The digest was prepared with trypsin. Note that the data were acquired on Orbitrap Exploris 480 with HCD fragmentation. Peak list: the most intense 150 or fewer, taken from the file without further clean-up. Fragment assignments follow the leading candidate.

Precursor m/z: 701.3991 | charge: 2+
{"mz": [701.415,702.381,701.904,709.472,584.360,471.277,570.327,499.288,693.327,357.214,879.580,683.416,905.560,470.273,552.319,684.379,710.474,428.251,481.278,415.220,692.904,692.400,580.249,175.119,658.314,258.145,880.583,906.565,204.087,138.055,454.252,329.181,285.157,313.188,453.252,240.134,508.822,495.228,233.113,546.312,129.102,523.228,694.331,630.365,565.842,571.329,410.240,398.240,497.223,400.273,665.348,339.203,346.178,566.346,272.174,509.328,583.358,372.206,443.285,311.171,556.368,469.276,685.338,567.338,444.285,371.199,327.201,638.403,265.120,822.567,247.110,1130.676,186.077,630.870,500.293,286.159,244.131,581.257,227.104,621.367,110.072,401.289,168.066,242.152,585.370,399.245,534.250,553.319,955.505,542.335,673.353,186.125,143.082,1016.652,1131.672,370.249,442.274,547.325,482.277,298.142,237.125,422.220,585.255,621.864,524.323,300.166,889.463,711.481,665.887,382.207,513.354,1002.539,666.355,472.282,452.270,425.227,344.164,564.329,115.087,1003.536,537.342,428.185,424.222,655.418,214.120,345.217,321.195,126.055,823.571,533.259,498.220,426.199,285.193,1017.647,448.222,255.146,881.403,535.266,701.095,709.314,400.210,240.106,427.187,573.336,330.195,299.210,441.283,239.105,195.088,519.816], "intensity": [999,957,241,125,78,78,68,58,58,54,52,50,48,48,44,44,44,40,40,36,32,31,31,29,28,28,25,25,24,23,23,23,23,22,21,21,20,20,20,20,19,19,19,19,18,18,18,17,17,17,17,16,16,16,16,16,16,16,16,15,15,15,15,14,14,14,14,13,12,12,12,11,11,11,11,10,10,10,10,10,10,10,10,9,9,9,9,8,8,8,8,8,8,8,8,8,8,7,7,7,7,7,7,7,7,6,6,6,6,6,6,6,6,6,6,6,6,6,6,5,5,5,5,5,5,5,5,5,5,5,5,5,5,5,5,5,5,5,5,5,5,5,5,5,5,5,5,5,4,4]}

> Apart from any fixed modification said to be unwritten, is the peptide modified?
None to report.

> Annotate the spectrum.
  175.119 y1 +R
  272.174 y2 +P
  400.273 y3 +K
  513.354 y4 +I
  709.472 y6 +PV
  822.567 y7 +I
  879.580 y8 +G
  1016.652 y9 +H
  508.822 y9++
  537.342 y10++ +G
  1130.676 y11 +G
  565.842 y11++
  630.365 y12++ +E
  665.887 y13++ +A
  143.082 b2 +AA
  523.228 b6
  580.249 b7 +G
  693.327 b8 +I
  889.463 b10 +PV
  1002.539 b11 +I
  255.146 y2-NH3
  621.367 y12-H2O++
  115.087 a2
  244.131 a3
  692.400 parent-H2O++
  692.904 parent-NH3++
  110.072 imm(H)
  509.328 y9++ iso1
  566.346 y11++ iso1
  581.257 b7 iso1
  621.864 y12-H2O++ iso1
  630.870 y12++ iso1
  694.331 b8 iso1
  710.474 y6 iso1
  711.481 y6 iso2
  823.571 y7 iso1
  880.583 y8 iso1
  1003.536 b11 iso1
  1017.647 y9 iso1
  1131.672 y11 iso1

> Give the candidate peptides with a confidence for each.
- AAEGGHGIPVIKPR, 0.90

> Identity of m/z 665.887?
Identity of m/z 665.887: y13++ - the last 13 residues (AEGGHGIPVIKPR), charge 2+.